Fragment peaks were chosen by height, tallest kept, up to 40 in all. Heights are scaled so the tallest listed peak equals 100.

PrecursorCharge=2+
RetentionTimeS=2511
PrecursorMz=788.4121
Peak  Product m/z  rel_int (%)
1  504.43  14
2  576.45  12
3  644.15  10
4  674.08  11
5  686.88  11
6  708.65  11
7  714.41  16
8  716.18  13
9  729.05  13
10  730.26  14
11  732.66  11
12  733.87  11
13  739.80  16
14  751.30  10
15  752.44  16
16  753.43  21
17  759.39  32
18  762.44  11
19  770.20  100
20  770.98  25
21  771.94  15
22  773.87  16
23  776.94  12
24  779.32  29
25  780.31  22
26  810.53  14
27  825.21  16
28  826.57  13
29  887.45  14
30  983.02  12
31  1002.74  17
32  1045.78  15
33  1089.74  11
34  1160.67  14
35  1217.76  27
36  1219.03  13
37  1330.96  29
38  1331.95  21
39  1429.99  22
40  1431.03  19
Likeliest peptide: (pyro)-QYSAAVGRGESAGIVK (99%)
Precursor mass error: +2.8 ppm; Bonds covered: 7 of 15
Marked peaks:
1330.96  b14
1217.76  b13
1429.99  b15
1331.95  b14 isotope
1431.03  b15 isotope
1002.74  b10
504.43  b5
1160.67  b12
1089.74  b11

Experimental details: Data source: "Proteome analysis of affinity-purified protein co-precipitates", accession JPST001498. In terms of species, the sample is from Mus musculus. Sample conditions: strain: 3T3-L1; material: pre-adipocyte cells; treatment: empty vector control; extract: tandem affinity purification (anti-FLAG then anti-JMJD1A). Peptides were produced with trypsin as the protease. MS/MS acquired on LTQ Orbitrap Elite. Fragment tolerance: 0.5 m/z.